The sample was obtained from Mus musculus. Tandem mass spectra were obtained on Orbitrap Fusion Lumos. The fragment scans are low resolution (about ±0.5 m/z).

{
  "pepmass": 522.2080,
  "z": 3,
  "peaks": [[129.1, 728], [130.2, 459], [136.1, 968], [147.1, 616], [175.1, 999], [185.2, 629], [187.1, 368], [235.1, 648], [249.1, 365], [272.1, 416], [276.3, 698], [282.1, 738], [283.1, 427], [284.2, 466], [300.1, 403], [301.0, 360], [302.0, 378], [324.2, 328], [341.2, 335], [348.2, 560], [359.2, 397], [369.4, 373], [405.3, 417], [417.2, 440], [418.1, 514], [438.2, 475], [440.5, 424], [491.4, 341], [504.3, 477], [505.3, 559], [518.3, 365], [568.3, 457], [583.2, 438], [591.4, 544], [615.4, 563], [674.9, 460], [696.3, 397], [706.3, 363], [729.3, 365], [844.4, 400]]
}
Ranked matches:
1. S[+79.9663]PDCTHDNPLETR | moderate
2. SPDCT[+79.9663]HDNPLETR | very low
Protein match: Sodium/potassium-transporting ATPase subunit alpha-3 (Atp1a3, Q6PIC6) | Location: 218-230 | Organism: Mus musculus | Neutral mass: 1563.602 Da
Marked peaks, taking the likeliest candidate: 175.1 y1, 276.3 y2, 405.3 y3, 491.4 y8^2, 518.3 y4, 615.4 y5, 729.3 y6, 844.4 y7